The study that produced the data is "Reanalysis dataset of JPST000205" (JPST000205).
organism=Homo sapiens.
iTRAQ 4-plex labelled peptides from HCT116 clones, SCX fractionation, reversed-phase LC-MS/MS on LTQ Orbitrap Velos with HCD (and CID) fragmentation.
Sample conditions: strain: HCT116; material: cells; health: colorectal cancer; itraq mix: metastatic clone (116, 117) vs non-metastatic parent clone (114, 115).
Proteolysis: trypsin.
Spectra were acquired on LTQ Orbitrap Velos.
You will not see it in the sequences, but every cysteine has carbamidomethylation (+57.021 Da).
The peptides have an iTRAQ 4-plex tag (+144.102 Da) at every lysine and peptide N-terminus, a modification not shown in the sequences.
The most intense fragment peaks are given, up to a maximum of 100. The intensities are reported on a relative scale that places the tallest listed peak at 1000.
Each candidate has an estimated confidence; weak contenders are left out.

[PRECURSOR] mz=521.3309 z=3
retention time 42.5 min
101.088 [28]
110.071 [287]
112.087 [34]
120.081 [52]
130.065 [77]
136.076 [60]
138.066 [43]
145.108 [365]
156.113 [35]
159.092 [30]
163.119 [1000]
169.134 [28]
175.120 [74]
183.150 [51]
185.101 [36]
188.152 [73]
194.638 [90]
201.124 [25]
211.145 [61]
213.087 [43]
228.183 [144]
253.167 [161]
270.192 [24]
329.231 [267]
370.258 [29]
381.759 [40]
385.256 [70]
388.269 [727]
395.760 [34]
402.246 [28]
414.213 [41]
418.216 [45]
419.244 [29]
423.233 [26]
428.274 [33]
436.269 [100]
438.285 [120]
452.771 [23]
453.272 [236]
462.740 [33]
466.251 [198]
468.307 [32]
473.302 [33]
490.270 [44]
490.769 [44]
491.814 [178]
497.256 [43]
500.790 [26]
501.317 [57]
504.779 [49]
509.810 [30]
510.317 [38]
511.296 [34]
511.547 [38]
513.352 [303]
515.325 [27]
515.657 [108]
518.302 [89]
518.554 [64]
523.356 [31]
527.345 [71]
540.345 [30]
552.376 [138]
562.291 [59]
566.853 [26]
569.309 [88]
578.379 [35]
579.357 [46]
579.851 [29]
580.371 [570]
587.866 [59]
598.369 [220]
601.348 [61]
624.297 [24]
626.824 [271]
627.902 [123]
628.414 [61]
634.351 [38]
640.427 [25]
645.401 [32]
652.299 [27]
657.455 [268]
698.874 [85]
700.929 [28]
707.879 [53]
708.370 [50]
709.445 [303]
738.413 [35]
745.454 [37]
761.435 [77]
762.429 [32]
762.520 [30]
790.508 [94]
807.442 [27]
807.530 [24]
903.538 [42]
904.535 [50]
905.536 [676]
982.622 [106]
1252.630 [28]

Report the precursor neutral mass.
1560.971 Da = 3 × (m/z − 1.00728).

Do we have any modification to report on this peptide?
No, nothing to report.

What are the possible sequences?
{"YKPLDLRPK": "98%"}

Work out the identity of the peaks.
[(112.087, "immonium R-NH3"), (136.076, "immonium Y"), (194.638, "y2++"), (329.231, "y4++"), (370.258, "y2-H2O"), (388.269, "y2"), (395.760, "b4++"), (453.272, "b5++"), (491.814, "y7++"), (509.810, "b6++"), (515.325, "precursor-H2O+++"), (515.657, "precursor-NH3+++"), (527.345, "y3-NH3"), (552.376, "a2"), (579.357, "b7-NH3++"), (580.371, "b2"), (587.866, "b7++"), (598.369, "int KPLD"), (640.427, "y4-NH3"), (657.455, "y4"), (790.508, "b4"), (905.536, "b5"), (982.622, "y7")]

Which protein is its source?
Large ribosomal subunit protein uL29 (RPL35, P42766), residues 78 to 86.

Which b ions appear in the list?
b2, b4, b5, b6 and b7.